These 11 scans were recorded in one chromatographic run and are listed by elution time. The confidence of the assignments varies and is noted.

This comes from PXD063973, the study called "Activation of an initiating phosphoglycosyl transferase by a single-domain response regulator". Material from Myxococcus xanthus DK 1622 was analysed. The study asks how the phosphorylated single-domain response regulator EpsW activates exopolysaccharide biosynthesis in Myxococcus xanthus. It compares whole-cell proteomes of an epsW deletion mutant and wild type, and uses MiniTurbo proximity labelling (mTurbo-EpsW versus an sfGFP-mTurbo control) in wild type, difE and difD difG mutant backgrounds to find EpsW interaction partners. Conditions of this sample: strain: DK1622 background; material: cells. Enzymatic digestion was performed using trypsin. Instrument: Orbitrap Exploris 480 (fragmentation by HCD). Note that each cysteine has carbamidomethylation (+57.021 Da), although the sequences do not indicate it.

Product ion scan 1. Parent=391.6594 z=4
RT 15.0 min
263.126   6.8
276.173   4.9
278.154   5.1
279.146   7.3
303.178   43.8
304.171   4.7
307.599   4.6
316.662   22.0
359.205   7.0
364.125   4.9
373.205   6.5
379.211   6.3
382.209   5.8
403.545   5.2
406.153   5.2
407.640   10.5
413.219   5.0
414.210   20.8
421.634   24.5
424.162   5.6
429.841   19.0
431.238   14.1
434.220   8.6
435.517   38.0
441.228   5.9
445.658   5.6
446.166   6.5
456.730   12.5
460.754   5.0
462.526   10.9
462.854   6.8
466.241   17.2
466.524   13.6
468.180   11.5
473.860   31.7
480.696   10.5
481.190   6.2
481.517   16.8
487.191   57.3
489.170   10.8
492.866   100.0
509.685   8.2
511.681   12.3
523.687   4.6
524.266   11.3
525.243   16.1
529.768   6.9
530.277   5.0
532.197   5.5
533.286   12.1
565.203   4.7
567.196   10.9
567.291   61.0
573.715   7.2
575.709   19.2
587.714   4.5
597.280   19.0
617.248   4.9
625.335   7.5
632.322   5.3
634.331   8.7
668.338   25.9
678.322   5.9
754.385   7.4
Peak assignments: 303.178 is y3, 431.238 is y4, 480.696 is y8(2+), 617.248 is y10(2+), 414.210 is y4-NH3
Candidate: SGDACIAEYQQAGR with a calcium ion in place of two protons (+37.947 Da); the site is not settled - low

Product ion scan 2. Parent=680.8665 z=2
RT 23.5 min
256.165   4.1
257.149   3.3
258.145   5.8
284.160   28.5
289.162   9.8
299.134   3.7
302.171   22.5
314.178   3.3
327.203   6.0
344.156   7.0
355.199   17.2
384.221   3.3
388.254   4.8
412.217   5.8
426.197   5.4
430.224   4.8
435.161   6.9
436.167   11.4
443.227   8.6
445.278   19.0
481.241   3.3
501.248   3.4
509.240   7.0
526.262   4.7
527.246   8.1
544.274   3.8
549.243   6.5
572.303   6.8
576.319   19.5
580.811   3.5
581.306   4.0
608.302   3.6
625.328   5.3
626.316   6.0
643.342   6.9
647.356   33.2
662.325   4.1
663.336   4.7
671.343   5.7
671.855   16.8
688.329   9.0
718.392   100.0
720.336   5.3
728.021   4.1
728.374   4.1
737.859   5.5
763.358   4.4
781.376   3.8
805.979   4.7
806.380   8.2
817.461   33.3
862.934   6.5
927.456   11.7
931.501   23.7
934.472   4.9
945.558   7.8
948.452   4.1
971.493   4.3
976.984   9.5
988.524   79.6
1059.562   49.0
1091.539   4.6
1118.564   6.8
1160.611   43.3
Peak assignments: 388.254 is y4, 445.278 is y5, 576.319 is y6, 647.356 is y7, 718.392 is y8, 817.461 is y9, 931.501 is y10, 988.524 is y11, 1059.562 is y12, 1160.611 is y13, 580.811 is y13(2+), 302.171 is b3, 544.274 is b6, 643.342 is b7, 971.493 is y11-NH3, 284.160 is b3-H2O, 355.199 is b4-H2O, 412.217 is b5-H2O, 526.262 is b6-H2O, 527.246 is b6-NH3, 625.328 is b7-H2O, 626.316 is b7-NH3, 671.855 is parent-H2O(2+), 344.156 is internal TAGN
Candidate: SLTAGNVAAMGGLAK - very high

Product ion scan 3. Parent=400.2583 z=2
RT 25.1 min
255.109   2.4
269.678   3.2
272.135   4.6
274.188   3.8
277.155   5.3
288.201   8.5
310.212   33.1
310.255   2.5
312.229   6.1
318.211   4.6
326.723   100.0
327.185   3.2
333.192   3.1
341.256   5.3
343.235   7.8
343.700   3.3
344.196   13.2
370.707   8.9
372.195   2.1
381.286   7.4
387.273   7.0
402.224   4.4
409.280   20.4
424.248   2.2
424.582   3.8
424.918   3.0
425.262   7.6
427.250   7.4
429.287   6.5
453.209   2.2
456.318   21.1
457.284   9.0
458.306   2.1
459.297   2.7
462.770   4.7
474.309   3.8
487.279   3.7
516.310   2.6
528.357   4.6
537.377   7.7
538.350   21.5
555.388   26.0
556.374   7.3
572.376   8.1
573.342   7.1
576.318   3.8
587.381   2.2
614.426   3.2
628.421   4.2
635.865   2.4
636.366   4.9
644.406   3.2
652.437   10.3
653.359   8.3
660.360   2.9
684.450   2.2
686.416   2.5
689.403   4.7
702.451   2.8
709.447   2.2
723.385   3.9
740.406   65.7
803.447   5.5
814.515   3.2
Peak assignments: 343.235 is y3, 456.318 is y4, 555.388 is y5, 652.437 is y6, 326.723 is y6(2+), 344.196 is b3, 457.284 is b4, 684.450 is b6, 538.350 is y5-NH3, 318.211 is y6-NH3(2+), 429.287 is a4, 310.212 is internal PVI, 312.229 is internal VIV, 341.256 is internal IVK, 409.280 is internal PVIV, 537.377 is internal PVIVK
Candidate: FPVIVKP - very high

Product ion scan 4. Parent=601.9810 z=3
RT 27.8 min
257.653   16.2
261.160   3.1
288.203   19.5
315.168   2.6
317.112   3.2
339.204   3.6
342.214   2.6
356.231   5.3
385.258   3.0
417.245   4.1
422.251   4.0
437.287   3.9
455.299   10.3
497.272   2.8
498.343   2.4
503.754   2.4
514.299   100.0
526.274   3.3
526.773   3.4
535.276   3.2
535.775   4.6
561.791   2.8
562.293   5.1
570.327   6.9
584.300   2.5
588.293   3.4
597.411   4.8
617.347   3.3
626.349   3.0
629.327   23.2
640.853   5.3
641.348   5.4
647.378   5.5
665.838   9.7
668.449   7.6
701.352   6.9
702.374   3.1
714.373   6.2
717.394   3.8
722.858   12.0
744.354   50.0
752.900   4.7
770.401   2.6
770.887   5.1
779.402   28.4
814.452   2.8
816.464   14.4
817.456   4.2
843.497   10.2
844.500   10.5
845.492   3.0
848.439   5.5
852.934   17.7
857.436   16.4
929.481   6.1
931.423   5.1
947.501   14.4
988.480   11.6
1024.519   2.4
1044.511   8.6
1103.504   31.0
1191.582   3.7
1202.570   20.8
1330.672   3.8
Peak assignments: 288.203 is y2, 417.245 is y3, 514.299 is y4, 257.653 is y4(2+), 629.327 is y5, 315.168 is y5(2+), 744.354 is y6, 857.436 is y7, 988.480 is y8, 1103.504 is y9, 1202.570 is y10, 1330.672 is y11, 665.838 is y11(2+), 722.858 is y12(2+), 779.402 is y13(2+), 852.934 is y14(2+), 816.464 is b7, 947.501 is b8, 497.272 is y4-NH3, 770.401 is y13-H2O(2+), 770.887 is y13-NH3(2+), 342.214 is b3-H2O, 929.481 is b8-H2O, 261.160 is internal FL, 356.231 is internal LNK, 455.299 is internal LNKV
Candidate: VFLNKVDMLDDPELR - very high

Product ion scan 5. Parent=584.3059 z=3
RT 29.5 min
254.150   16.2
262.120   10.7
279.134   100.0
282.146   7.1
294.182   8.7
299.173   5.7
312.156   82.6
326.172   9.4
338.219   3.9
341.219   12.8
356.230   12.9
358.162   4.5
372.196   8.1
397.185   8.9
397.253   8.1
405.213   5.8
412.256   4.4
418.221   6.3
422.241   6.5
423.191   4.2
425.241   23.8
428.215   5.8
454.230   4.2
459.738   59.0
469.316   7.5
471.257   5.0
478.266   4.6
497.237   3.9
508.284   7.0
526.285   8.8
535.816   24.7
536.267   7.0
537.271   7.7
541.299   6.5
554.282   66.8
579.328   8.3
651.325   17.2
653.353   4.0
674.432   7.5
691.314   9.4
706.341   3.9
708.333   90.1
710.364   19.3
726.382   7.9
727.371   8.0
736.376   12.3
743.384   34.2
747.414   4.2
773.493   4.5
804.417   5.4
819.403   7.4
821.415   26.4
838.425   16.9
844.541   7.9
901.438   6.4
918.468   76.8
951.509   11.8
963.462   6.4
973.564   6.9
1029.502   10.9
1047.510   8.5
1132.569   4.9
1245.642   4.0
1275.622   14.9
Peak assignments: 279.134 is y2, 341.219 is b3, 412.256 is b4, 541.299 is b5, 726.382 is b7
Candidate: INLAEQGYDLNKIPY - moderate

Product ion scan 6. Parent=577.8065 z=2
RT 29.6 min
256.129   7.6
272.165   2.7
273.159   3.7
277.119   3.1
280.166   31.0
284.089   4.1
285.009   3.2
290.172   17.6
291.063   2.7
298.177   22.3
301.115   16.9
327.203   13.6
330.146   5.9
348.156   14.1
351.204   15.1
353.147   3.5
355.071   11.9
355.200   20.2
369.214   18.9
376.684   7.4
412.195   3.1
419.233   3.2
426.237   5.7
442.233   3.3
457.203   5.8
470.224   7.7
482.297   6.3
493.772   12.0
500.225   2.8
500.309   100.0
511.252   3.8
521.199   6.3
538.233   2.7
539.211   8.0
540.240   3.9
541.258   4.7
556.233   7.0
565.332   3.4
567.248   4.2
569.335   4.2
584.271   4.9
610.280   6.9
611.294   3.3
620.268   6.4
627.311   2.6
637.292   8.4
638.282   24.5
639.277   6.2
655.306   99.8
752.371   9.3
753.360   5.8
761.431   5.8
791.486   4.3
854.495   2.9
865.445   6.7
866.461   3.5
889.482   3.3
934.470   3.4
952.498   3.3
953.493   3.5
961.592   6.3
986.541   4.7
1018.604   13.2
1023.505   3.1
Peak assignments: 290.172 is y3, 500.309 is y5, 854.495 is y9, 301.115 is b3, 556.233 is b6, 655.306 is b7, 752.371 is b8, 865.445 is b9, 1023.505 is b11, 272.165 is y3-H2O, 482.297 is y5-H2O, 284.089 is b3-NH3, 538.233 is b6-H2O, 539.211 is b6-NH3, 637.292 is b7-H2O, 638.282 is b7-NH3, 934.470 is b10-H2O, 627.311 is a7, 256.129 is internal PTG, 280.166 is internal PIS-H2O, 298.177 is internal PIS, 355.200 is internal PTGV, 369.214 is internal PISA, 565.332 is internal PTGVPI
Candidate: ANDPTGVPISAL - very high

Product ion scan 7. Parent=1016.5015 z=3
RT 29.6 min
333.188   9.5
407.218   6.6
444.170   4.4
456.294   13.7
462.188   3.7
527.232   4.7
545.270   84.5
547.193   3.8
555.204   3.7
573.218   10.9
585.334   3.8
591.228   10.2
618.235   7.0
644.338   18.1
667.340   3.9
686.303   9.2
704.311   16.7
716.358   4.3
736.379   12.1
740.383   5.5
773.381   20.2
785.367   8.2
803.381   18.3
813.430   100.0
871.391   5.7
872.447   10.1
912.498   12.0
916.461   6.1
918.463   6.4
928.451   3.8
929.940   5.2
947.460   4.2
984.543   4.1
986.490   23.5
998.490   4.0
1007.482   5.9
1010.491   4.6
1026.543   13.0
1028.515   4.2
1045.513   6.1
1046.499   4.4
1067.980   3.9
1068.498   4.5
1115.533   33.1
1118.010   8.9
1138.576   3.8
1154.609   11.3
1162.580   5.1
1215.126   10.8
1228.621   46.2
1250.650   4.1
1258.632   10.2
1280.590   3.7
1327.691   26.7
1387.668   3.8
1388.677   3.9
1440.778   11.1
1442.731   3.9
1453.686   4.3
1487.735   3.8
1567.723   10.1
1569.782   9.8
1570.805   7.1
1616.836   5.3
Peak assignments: 456.294 is y4, 585.334 is y5, 813.430 is y7, 407.218 is y7(2+), 912.498 is y8, 1026.543 is y9, 1154.609 is y10, 740.383 is y13(2+), 1215.126 is y22(2+), 1250.650 is y23(2+), 547.193 is b4, 618.235 is b5, 1453.686 is b13, 1567.723 is b14, 1010.491 is parent-NH3(3+), 667.340 is internal PDLQNV
Candidate: AEWCAPGVKPEIDNPDLQNVPMEPALR at M+1 - high

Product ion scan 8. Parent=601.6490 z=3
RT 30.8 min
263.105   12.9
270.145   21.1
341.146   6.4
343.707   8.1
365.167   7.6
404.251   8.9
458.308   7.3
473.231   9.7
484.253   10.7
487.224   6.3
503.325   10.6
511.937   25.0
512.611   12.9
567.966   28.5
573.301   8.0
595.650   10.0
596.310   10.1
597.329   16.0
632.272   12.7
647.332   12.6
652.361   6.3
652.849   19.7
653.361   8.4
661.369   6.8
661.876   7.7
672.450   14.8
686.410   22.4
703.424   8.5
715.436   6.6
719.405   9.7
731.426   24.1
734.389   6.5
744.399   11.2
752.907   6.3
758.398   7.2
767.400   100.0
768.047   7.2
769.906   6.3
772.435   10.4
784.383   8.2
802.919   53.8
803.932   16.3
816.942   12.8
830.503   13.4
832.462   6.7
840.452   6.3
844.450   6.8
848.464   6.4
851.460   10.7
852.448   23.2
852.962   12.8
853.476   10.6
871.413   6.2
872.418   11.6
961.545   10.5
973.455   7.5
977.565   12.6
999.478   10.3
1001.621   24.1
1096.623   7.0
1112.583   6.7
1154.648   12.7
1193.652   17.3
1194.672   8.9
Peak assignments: nothing assigned
Candidate: unassigned

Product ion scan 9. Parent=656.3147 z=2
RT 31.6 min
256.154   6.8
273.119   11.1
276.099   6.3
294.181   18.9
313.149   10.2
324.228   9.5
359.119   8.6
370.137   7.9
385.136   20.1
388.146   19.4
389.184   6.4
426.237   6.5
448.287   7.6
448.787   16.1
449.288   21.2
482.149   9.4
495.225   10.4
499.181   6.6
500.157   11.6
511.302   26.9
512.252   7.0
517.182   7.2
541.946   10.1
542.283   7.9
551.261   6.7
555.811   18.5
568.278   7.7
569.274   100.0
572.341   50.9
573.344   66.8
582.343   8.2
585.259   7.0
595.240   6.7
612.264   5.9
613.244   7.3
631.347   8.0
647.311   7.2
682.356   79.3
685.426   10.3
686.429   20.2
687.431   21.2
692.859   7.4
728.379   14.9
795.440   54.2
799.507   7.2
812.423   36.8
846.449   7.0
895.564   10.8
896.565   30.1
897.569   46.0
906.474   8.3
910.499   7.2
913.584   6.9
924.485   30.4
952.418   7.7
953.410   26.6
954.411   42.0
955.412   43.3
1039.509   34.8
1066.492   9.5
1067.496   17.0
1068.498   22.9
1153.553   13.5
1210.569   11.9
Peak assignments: 294.181 is y2, 512.252 is y3, 569.274 is y4, 682.356 is y5, 795.440 is y6, 924.485 is y7, 1039.509 is y8, 1153.553 is y9, 1210.569 is y10, 273.119 is b3, 388.146 is b4, 495.225 is y3-NH3, 551.261 is y4-H2O, 906.474 is y7-H2O, 568.278 is y9-H2O(2+), 370.137 is b4-H2O, 499.181 is b5-H2O, 500.157 is b5-NH3, 612.264 is b6-H2O, 613.244 is b6-NH3, 647.311 is parent-H2O(2+), 359.119 is internal NDE, 389.184 is internal LGW[Dioxidation]
Candidate: TGNDELLGW[Dioxidation]FK - high

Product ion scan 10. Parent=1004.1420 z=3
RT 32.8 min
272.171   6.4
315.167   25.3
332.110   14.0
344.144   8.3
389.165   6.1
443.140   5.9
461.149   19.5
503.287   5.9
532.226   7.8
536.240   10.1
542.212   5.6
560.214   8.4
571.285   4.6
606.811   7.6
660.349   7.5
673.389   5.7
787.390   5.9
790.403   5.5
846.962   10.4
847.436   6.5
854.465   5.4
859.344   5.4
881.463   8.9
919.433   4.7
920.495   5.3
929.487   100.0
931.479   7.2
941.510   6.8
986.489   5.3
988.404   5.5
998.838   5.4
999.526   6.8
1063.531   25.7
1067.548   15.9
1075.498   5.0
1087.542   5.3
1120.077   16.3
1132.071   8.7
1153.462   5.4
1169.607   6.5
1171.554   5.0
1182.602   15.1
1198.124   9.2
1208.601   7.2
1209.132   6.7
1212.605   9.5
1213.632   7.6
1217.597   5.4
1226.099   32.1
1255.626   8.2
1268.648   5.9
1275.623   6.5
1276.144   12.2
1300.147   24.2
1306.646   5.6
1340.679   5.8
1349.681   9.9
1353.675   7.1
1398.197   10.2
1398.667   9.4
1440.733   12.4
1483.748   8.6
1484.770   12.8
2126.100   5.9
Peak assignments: 660.349 is y5, 931.479 is y8, 1212.605 is y11, 606.811 is y11(2+), 929.487 is y17(2+), 1067.548 is y19(2+), 1132.071 is y20(2+), 1182.602 is y21(2+), 1226.099 is y22(2+), 1275.623 is y23(2+), 332.110 is b3, 461.149 is b4, 560.214 is b5, 1153.462 is b10, 920.495 is y17-H2O(2+), 1217.597 is y22-NH3(2+), 443.140 is b4-H2O, 542.212 is b5-H2O, 859.344 is b8-H2O, 532.226 is a5, 344.144 is internal DEV
Candidate: SEDEVSTEEFPPRPPTPPSPSSPHFLF - high

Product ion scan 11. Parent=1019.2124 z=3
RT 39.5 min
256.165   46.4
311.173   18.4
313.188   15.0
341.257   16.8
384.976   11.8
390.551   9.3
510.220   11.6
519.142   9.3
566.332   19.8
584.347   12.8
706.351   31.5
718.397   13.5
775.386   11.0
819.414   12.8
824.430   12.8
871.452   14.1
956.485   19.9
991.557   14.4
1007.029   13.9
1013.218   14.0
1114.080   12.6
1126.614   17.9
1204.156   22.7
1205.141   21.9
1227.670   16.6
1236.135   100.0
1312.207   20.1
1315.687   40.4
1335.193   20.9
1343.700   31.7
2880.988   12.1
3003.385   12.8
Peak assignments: 510.220 is y4, 706.351 is y6, 819.414 is y7, 956.485 is y8, 1126.614 is y10, 871.452 is y17(2+), 1007.029 is y20(2+), 1114.080 is y22(2+), 1236.135 is y24(2+), 1343.700 is y27(2+), 256.165 is b3, 584.347 is b7, 1204.156 is y24-CH4SO(2+), 1335.193 is y27-NH3(2+), 566.332 is b7-H2O, 1013.218 is parent-NH3(3+), 313.188 is internal AALG
Candidate: LAALGGTPFTLTGLDTSGLAAGLHLPVSEM[Oxidation]K at M+1 - high